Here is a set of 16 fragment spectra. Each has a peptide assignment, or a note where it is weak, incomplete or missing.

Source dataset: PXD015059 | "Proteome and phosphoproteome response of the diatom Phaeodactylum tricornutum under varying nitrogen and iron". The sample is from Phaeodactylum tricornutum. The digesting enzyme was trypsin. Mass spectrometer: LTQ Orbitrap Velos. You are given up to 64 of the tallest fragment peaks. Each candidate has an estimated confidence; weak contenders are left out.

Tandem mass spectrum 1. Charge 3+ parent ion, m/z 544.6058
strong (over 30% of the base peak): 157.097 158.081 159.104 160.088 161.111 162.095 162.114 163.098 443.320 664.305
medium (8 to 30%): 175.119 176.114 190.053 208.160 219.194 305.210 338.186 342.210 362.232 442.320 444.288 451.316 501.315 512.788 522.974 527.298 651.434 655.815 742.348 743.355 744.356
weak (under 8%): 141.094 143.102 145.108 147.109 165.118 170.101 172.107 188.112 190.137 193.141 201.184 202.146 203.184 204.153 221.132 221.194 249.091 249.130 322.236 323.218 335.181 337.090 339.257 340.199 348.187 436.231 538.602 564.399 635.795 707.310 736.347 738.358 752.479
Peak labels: -
Top candidate: unassigned

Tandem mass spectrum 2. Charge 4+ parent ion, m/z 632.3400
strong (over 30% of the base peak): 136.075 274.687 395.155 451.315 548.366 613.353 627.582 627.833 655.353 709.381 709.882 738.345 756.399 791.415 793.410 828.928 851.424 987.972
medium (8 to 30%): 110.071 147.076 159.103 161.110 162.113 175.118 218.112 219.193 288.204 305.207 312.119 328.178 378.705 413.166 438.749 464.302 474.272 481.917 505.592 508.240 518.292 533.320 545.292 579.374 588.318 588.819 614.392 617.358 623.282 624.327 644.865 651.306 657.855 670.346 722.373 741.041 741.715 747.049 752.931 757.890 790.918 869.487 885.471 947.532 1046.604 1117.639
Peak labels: 709.882 y_13-H2O^2 | 627.833 prec-NH3^4 | 828.928 b_13^2 | 627.582 prec-H2O^4 | 655.353 y_5 | 793.410 b_12^2 | 756.399 y_6 | 722.373 b_10^2 | 518.292 y_4 | 545.292 b_7^2 | 757.890 b_11^2 | 288.204 y_2 | 885.471 b_14^2 | 175.118 y_1 | 869.487 y_7 | 378.705 y_6^2 | 328.178 y_5^2 | 670.346 y_12^2 | 110.071 H immonium | 657.855 b_9^2
Top candidate: (+304.21)-EEIAARDPQEAAALTHTELR via the M+1 peak (prob. 0.99)
Elemental formula: C100[13C]7H177N32[15N]O37
Calculated monoisotopic mass: 2524.3188 Da
Taxon: Phaeodactylum tricornutum

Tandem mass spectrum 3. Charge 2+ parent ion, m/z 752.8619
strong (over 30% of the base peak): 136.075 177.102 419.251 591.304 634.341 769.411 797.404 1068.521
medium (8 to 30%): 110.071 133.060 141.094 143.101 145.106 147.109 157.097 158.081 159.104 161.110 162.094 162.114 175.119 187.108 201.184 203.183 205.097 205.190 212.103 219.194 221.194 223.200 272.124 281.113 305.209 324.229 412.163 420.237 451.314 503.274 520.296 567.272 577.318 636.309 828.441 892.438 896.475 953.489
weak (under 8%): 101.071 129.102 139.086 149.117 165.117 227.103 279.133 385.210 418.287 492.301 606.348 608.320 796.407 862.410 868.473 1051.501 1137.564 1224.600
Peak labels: 797.404 b_5 | 1068.521 b_8 | 634.341 b_4 | 769.411 a_5 | 136.075 Y immonium | 419.251 b_1 | 281.113 y_2 | 896.475 b_6 | 272.124 int. VGD | 520.296 b_2 | 305.209 tag ion | 577.318 b_3 | 503.274 b_2-NH3 | 953.489 b_7 | 1224.600 b_10 | 492.301 a_2 | 606.348 a_4 | 868.473 a_6 | 1051.501 b_8-NH3
Top candidate: (+304.21)-NTGGYVGDVGFD (prob. 0.99)
Elemental formula: C59[13C]7H97N16[15N]O23
Calculated monoisotopic mass: 1503.7148 Da
Precursor mass error: -3.7 ppm
Taxon: Phaeodactylum tricornutum

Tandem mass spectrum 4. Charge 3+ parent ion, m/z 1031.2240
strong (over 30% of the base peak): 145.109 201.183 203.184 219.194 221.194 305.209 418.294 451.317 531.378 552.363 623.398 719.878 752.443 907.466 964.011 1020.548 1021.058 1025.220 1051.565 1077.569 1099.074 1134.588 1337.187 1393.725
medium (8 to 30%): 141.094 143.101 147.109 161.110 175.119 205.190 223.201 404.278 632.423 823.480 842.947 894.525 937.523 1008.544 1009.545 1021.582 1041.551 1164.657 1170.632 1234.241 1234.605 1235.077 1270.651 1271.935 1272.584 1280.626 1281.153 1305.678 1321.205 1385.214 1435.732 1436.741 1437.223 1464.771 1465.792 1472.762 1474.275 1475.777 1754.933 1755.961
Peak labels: 418.294 b_1 | 451.317 y_1 | 907.466 b_13^2 | 964.011 b_14^2 | 719.878 b_10^2 | 1021.058 b_15^2 isotope | 623.398 y_3 | 305.209 tag ion | 1051.565 y_7 | 1337.187 y_21^2 | 531.378 b_2 | 1025.220 prec-NH3^3 | 1077.569 b_16^2 | 752.443 y_4 | 1099.074 y_17^2 | 1020.548 b_15^2 | 1134.588 b_17^2 | 552.363 y_2 | 894.525 b_5 | 1009.545 b_6 | 823.480 y_5 | 1041.551 y_16^2 | 842.947 b_12^2 | 937.523 y_6 | 1164.657 y_8 | 632.423 b_3 | 1280.626 y_20^2
Top candidate: (+304.21)-LLTFDDRTGDVFELLNNAEATK(+304.21) via the M+1 peak (prob. 0.99)
Elemental formula: C123[13C]14H220N34[15N]2O44
Calculated monoisotopic mass: 3089.6495 Da
Taxon: Phaeodactylum tricornutum

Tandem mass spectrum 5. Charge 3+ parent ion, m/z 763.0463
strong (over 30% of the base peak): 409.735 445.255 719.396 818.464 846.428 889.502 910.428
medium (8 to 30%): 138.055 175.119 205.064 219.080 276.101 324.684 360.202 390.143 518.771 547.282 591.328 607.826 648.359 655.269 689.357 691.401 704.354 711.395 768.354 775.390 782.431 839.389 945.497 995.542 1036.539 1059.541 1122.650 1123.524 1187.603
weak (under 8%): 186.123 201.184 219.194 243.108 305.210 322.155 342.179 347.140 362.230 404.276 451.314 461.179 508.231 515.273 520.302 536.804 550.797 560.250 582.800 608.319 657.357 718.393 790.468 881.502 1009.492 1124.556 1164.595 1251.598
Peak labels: 719.396 b_6 | 818.464 b_7 | 889.502 b_8 | 910.428 y_7 | 648.359 b_5 | 276.101 int. AM(+15.99)G | 839.389 y_6 | 205.064 int. M(+15.99)G | 655.269 y_4 | 219.080 int. AM(+15.99) | 691.401 a_6 | 175.119 y_1 | 768.354 y_5 | 1123.524 y_9 | 1036.539 b_9 | 390.143 int. M(+15.99)GAN | 1009.492 y_8 | 1251.598 y_11 | 520.302 b_3 | 305.210 tag ion | 790.468 a_7 | 243.108 int. GAN | 362.230 b_1 | 347.140 int. AM(+15.99)GA | 342.179 int. GANV | 1164.595 b_11
Top candidate: (+304.21)-GGTAGAVAM(+15.99)GANVAALM(+31.99)WMR (prob. 0.35); alternatively (+304.21)-GGTAGAVAM(+15.99)GANVAALMWM(+31.99)R (prob. 0.35); alternatively (+304.21)-GGTAGAVAM(+15.99)GANVAALMW(+31.99)MR (prob. 0.20)
Same sequence; the site is what is uncertain.
Taxon: Phaeodactylum tricornutum

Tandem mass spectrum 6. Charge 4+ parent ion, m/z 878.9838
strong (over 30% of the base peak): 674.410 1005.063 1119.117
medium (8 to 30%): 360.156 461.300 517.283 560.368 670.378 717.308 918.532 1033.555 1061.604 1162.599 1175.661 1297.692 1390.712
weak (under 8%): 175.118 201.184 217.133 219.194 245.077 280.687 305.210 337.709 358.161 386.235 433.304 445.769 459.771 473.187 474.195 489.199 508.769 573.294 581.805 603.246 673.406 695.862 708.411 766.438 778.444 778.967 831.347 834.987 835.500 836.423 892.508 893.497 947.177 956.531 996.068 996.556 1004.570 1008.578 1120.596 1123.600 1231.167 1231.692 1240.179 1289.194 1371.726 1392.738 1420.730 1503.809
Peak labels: 1005.063 y_14^2 | 674.410 b_4 | 1119.117 y_16^2 | 560.368 b_3 | 670.378 y_14^3 | 1390.712 b_10 | 1162.599 b_8 | 1061.604 y_15^2 | 360.156 int. PFD | 1297.692 y_19^2 | 461.300 b_2 | 1033.555 b_7 | 918.532 b_6 | 717.308 int. PFDELD | 1175.661 y_17^2 | 1503.809 b_11 | 489.199 int. PFDE | 245.077 int. DE | 834.987 y_11^2 | 892.508 y_12^2 | 1240.179 y_18^2 | 358.161 int. DEL | 1123.600 y_9 | 474.195 int. NPFD | 778.444 y_10^2 | 766.438 y_6 | 956.531 y_13^2 | 473.187 int. DELD | 305.210 tag ion | 1008.578 y_8 | 175.118 y_1 | 996.556 y_14-NH3^2 | 996.068 y_14-H2O^2 | 1289.194 y_19-NH3^2 | 433.304 a_2 | 1231.167 y_18-H2O^2
Top candidate: (+304.21)-GVVNPFDELDIPQDLK(+304.21)DELTTYILR via the M+1 peak (prob. 0.99)
Elemental formula: C145[13C]14H255N37[15N]2O49
Calculated monoisotopic mass: 3510.9071 Da
Taxon: Phaeodactylum tricornutum

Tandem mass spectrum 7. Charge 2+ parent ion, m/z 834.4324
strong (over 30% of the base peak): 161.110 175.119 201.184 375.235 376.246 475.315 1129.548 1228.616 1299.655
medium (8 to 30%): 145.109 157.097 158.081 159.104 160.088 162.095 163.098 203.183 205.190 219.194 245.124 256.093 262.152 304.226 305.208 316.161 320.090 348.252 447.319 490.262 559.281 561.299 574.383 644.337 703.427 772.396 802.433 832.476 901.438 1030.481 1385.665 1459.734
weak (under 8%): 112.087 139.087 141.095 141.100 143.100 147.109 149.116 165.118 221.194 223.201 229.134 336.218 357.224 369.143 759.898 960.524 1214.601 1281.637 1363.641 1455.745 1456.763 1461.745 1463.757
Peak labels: 376.246 b_1 | 375.235 y_3 | 475.315 b_2 | 175.119 y_1 | 1228.616 y_11-CH4SO | 1129.548 y_10-CH4SO | 574.383 b_3 | 802.433 prec-CH4SO^2 | 1030.481 y_9-CH4SO | 901.438 y_8-CH4SO | 703.427 b_4 | 772.396 y_7-CH4SO | 245.124 y_2-NH3 | 561.299 y_5 | 447.319 a_2 | 348.252 a_1 | 832.476 b_5 | 262.152 y_2 | 490.262 y_4 | 644.337 y_6-CH4SO | 112.087 R-NH3 immonium | 960.524 b_6 | 357.224 y_3-H2O
Top candidate: (+304.21)-AVVEQ(+0.98)QM(+15.99)ADLSR (prob. 0.95); alternatively (+304.21)-AVVEQQ(+0.98)M(+15.99)ADLSR (prob. 0.05)
Same sequence; the site is what is uncertain.
Elemental formula: C62[13C]7H118N19[15N]O25S
Calculated monoisotopic mass: 1666.8503 Da
Precursor mass error: -0.0 ppm
Taxon: Phaeodactylum tricornutum

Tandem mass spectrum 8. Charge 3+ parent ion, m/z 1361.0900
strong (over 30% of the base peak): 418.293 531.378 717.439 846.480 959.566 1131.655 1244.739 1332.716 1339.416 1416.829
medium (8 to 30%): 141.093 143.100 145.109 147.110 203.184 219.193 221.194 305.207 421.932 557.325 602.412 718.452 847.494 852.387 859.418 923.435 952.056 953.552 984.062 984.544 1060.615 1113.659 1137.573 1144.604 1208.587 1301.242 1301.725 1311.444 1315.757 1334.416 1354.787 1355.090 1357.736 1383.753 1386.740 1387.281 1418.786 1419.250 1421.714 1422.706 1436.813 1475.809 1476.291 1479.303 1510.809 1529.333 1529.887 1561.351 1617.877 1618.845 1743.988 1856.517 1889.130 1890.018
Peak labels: 418.293 b_1 | 1339.416 prec-CH4SO^3 | 531.378 b_2 | 846.480 b_5 | 1131.655 b_8 | 959.566 b_6 | 717.439 b_4 | 1244.739 b_9 | 1416.829 b_11 | 1332.716 y_23^2 | 1315.757 b_10 | 1113.659 b_8-H2O | 923.435 y_9 | 602.412 b_3 | 1060.615 b_7 | 1387.281 b_21^2 | 1208.587 y_12 | 1510.809 y_27^2 | 859.418 y_9-CH4SO | 1355.090 prec-NH3^3 | 1422.706 y_14 isotope | 1529.333 y_28-CH4SO^2 | 1421.714 y_14 | 852.387 y_8 | 1561.351 y_28^2 | 984.062 y_16^2 | 1436.813 b_22^2 | 1137.573 y_11 | 1617.877 y_29^2
Top candidate: (+304.21)-IIADEITAIATPVSGIEDLK(+304.21)NVATIASGSIEM(+15.99)GR via the M+1 peak (prob. 0.99)
Elemental formula: C163[13C]14H303N45[15N]2O59S
Calculated monoisotopic mass: 4079.2285 Da
Taxon: Phaeodactylum tricornutum

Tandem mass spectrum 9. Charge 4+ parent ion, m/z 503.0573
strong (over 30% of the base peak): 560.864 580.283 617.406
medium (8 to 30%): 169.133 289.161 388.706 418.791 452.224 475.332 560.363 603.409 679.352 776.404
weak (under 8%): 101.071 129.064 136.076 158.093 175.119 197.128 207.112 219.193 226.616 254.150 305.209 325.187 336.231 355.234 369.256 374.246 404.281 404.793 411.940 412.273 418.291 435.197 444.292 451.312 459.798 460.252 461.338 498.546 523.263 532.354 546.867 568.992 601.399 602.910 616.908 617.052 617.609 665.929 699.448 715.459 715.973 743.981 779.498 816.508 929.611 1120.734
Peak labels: 617.406 b_7^2 | 560.864 b_6^2 | 580.283 y_6 | 388.706 y_8^2 | 776.404 y_8 | 679.352 y_7 | 169.133 int. PV-CO | 452.224 y_4 | 289.161 y_3 | 418.791 b_2^2 | 475.332 b_3^2 | 523.263 y_5 | 136.076 Y immonium | 197.128 int. PV | 369.256 b_1^2 | 743.981 b_10^2 | 532.354 b_5^2 | 226.616 y_4^2 | 254.150 int. PVG | 175.119 y_1 | 715.459 b_9^2 | 435.197 y_4-NH3 | 779.498 b_11^2 | 1120.734 b_6 | 305.209 tag ion | 158.093 y_1-NH3 | 665.929 b_8^2 | 101.071 int. GA-CO | 129.064 int. GA | 325.187 int. GGLP | 498.546 prec-H2O^4
Top candidate: (+304.21)-K(+304.21)VIGGGLPVGAYGGR (prob. 0.99)
Elemental formula: C77[13C]14H153N25[15N]2O23
Calculated monoisotopic mass: 2008.2043 Da
Precursor mass error: -2.1 ppm
Taxon: Phaeodactylum tricornutum

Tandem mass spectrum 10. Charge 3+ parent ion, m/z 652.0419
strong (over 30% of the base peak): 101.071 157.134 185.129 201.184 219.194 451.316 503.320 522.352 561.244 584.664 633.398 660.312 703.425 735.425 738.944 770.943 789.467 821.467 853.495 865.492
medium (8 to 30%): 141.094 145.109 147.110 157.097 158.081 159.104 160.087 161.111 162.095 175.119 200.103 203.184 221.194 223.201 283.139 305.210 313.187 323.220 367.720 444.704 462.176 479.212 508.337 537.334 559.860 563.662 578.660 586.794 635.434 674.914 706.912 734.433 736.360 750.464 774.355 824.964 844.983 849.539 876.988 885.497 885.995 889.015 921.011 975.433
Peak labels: 451.316 y_1 | 821.467 y_12^2 | 789.467 y_12-CH4SO^2 | 735.425 y_10^2 | 703.425 y_10-CH4SO^2 | 770.943 y_11^2 | 101.071 Q immonium | 738.944 y_11-CH4SO^2 | 157.134 a_2 | 633.398 y_8^2 | 185.129 b_2 | 503.320 y_6^2 | 853.495 y_13-CH4SO^2 | 889.015 y_14-CH4SO^2 | 305.210 tag ion | 921.011 y_14^2 | 885.995 y_13^2 isotope | 849.539 y_5 | 313.187 b_3 | 559.860 y_7^2 | 876.988 y_13-NH3^2 | 885.497 y_13^2 | 674.914 y_9-CH4SO^2 | 706.912 y_9^2
Top candidate: IAQTAGM(+15.99)FIRPLSTK(+304.21) (prob. 0.99)
Elemental formula: C80[13C]7H148N23[15N]O24S
Calculated monoisotopic mass: 1953.1024 Da
Precursor mass error: +0.7 ppm
Taxon: Phaeodactylum tricornutum

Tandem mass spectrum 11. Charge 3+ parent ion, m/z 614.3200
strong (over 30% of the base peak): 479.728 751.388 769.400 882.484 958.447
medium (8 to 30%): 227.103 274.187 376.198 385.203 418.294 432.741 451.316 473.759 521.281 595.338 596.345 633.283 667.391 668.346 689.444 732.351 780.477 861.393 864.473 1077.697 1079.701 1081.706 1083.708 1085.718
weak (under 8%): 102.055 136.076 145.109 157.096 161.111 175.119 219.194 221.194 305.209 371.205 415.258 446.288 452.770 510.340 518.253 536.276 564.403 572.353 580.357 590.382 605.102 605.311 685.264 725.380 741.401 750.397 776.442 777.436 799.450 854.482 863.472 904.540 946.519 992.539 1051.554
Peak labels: 958.447 y_8 | 479.728 y_8^2 | 769.400 b_4 | 882.484 b_5 | 751.388 b_4-H2O | 274.187 y_2 | 864.473 b_5-H2O | 732.351 y_6 | 861.393 y_7 | 668.346 b_3 | 633.283 y_5 | 521.281 b_2 | 227.103 int. PE | 685.264 int. PEVDED | 175.119 y_1 | 536.276 y_9^2 | 518.253 y_4 | 371.205 y_3-H2O | 102.055 E immonium
Top candidate: (+304.21)-SEFTLPEVDEDVR via the M+1 peak (prob. 0.99)
Elemental formula: C73[13C]7H126N19[15N]O29
Calculated monoisotopic mass: 1838.9205 Da
Taxon: Phaeodactylum tricornutum

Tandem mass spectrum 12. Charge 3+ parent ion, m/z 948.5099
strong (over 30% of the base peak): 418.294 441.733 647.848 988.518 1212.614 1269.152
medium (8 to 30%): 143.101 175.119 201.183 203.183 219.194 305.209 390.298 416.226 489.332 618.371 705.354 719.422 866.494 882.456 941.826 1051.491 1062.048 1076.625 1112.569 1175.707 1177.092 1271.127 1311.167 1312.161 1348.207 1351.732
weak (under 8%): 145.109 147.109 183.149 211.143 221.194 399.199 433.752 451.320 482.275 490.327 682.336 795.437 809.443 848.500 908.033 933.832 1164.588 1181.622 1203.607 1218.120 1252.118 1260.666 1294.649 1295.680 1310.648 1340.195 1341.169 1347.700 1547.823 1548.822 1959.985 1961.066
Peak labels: 1212.614 y_21^2 | 418.294 b_1 | 647.848 y_11^2 | 441.733 y_7^2 | 988.518 y_17^2 | 1112.569 y_19^2 | 866.494 b_5 | 1177.092 y_20^2 | 489.332 b_2 | 175.119 y_1 | 618.371 b_3 | 882.456 y_7 | 1062.048 y_18^2 | 719.422 b_4 | 416.226 y_4 | 1076.625 b_7 | 941.826 prec-H2O^3 | 705.354 y_12^2 | 390.298 a_1 | 1175.707 b_8 | 1051.491 y_9-NH3 | 1548.822 b_11 isotope | 399.199 y_4-NH3 | 1164.588 y_10-NH3 | 1547.823 b_11 | 682.336 int. PIVQED | 211.143 int. PI | 1203.607 y_21-H2O^2 | 1181.622 y_10 | 183.149 int. PI-CO
Top candidate: (+304.21)-LAETFPIVQEDILADRYFPGSR via the M+2 peak (prob. 0.99)
Elemental formula: C123[13C]7H201N32[15N]O38
Calculated monoisotopic mass: 2840.5015 Da
Taxon: Phaeodactylum tricornutum

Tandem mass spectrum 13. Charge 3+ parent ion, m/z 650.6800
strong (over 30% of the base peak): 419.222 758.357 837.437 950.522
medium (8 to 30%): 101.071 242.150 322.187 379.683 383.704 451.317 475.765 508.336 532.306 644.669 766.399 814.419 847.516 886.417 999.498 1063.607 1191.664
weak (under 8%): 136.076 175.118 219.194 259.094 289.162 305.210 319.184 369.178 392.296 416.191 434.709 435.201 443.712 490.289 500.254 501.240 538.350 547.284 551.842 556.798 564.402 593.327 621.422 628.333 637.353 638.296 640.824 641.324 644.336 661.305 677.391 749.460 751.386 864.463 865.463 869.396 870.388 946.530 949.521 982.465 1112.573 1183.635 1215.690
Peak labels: 758.357 y_6 | 837.437 b_5 | 950.522 b_6 | 379.683 y_6^2 | 886.417 y_7 | 322.187 y_2 | 999.498 y_8 | 1063.607 b_7 | 814.419 b_12^2 | 766.399 b_4 | 1191.664 b_8 | 242.150 int. LQ | 644.669 prec-NH3^3 | 101.071 Q immonium | 500.254 y_8^2 | 435.201 y_7-NH3^2 | 637.353 b_3 | 490.289 b_2 | 661.305 y_5 | 869.396 y_7-NH3 | 305.210 tag ion | 644.336 prec-H2O^3 | 434.709 y_7-H2O^2 | 556.798 y_9^2 | 1183.635 y_10 | 443.712 y_7^2 | 1112.573 y_9 | 982.465 y_8-NH3 | 175.118 y_1
Top candidate: (+304.21)-NAFEAILQPSHDFR via the M+1 peak (prob. 0.99)
Elemental formula: C81[13C]7H133N24[15N]O25
Calculated monoisotopic mass: 1948.0110 Da
Taxon: Phaeodactylum tricornutum

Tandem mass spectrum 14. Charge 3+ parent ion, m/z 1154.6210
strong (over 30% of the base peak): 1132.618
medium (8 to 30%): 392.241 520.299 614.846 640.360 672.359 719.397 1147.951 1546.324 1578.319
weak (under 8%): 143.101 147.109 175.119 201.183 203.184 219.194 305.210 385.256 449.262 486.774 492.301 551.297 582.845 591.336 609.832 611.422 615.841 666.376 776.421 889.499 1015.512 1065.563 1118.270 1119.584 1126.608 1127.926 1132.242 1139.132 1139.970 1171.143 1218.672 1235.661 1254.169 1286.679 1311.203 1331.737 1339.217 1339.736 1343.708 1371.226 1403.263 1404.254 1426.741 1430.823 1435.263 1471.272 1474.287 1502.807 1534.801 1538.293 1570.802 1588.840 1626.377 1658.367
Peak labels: 1132.618 prec-CH4SO^3 | 1578.319 b_29-NH3^2 | 614.846 y_10^2 | 1147.951 prec-H2O^3 | 672.359 y_11^2 | 392.241 b_1 | 640.360 y_11-CH4SO^2 | 719.397 b_5 | 520.299 b_3 | 591.336 b_4 | 582.845 y_10-CH4SO^2 | 175.119 y_1 | 889.499 b_7 | 1119.584 b_9 | 385.256 y_3 | 1218.672 b_10 | 1502.807 y_30-CH4SO^2 | 611.422 y_5 | 449.262 b_2 | 1534.801 y_30^2 | 1331.737 b_11 | 1430.823 b_12 | 776.421 b_6 | 1371.226 y_26^2 | 1538.293 b_28^2 | 305.210 tag ion | 1435.263 y_27^2 | 1343.708 y_11 | 492.301 a_3 | 1015.512 y_19^2 | 1171.143 y_22^2 | 1403.263 y_27-CH4SO^2 | 1426.741 y_27-NH3^2 | 1139.132 y_22-CH4SO^2 | 1235.661 y_23^2
Top candidate: (+304.21)-SGAAQGLTEVLVASGSAVVDDAM(+15.99)RNEILPLR via the M+2 peak (prob. 0.99)
Elemental formula: C140[13C]7H251N42[15N]O50S
Calculated monoisotopic mass: 3458.8346 Da
Taxon: Phaeodactylum tricornutum

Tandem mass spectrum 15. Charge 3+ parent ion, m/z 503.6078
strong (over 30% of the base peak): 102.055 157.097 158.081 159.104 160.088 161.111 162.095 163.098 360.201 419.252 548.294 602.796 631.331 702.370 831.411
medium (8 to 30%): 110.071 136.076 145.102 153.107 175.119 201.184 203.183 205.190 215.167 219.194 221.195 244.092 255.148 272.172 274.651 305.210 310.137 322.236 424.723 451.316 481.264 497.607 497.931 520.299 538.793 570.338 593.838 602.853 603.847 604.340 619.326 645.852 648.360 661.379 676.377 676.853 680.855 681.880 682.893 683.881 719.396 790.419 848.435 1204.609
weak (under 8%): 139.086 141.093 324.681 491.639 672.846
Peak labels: 548.294 b_2 | 360.201 y_6^2 | 419.252 b_1 | 102.055 E immonium | 631.331 y_5-NH3 | 702.370 y_6-NH3 | 831.411 y_7-NH3 | 661.379 b_3 | 175.119 y_1 | 790.419 b_4 | 272.172 y_2 | 136.076 Y immonium | 481.264 y_8^2 | 848.435 y_7 | 719.396 y_6 | 497.931 prec-NH3^3 | 520.299 a_2 | 305.210 tag ion | 648.360 y_5 | 497.607 prec-H2O^3 | 424.723 y_7^2 | 255.148 y_2-NH3 | 619.326 b_8^2 | 324.681 y_5^2
Top candidate: (+304.21)-NQ(+0.98)IEAGYRPR (prob. 0.98)
Elemental formula: C58[13C]7H105N20[15N]O20
Calculated monoisotopic mass: 1507.8050 Da
Precursor mass error: -2.3 ppm
Taxon: Phaeodactylum tricornutum

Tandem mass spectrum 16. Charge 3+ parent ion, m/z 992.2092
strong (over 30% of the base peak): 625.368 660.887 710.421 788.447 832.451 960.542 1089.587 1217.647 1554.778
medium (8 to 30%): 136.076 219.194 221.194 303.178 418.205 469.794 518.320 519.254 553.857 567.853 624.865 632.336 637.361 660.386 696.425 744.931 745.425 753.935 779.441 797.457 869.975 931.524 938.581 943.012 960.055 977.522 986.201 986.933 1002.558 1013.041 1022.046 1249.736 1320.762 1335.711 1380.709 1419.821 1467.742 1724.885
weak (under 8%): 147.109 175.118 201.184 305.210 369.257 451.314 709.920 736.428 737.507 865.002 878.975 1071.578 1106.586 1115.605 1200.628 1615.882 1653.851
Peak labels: 660.887 b_7^2 | 625.368 b_6^2 | 710.421 b_8^2 | 1089.587 y_11 | 832.451 y_8 | 1554.778 y_15 | 1217.647 y_12 | 788.447 b_10-H2O^2 | 469.794 b_3^2 | 567.853 b_5^2 | 753.935 b_9^2 | 1002.558 y_10 | 931.524 y_9 | 303.178 y_3 | 1467.742 y_14 | 745.425 y_7 | 1380.709 y_13 | 943.012 b_12^2 | 744.931 b_9-H2O^2 | 797.457 b_10^2 | 986.201 prec-NH3^3 | 869.975 b_11-H2O^2 | 632.336 y_6 | 1013.041 b_14-H2O^2 | 519.254 y_5 | 938.581 b_3 | 518.320 b_4^2 | 977.522 b_13-H2O^2 | 1419.821 b_8 | 1249.736 b_6 | 136.076 Y immonium | 1320.762 b_7 | 1724.885 y_17 | 1022.046 b_14^2 | 418.205 y_4 | 737.507 b_1 | 1106.586 b_16-NH3^2 | 369.257 b_1^2 | 175.118 y_1 | 1071.578 b_15^2 | 878.975 b_11^2 | 305.210 tag ion | 1200.628 y_12-NH3 | 1653.851 y_16
Top candidate: (+304.21)-K(+304.21)SNPVDAVSSYQSAVSLLTDAGR via the M+1 peak (prob. 0.99)
Elemental formula: C114[13C]14H213N35[15N]2O43
Calculated monoisotopic mass: 2972.6028 Da
Taxon: Phaeodactylum tricornutum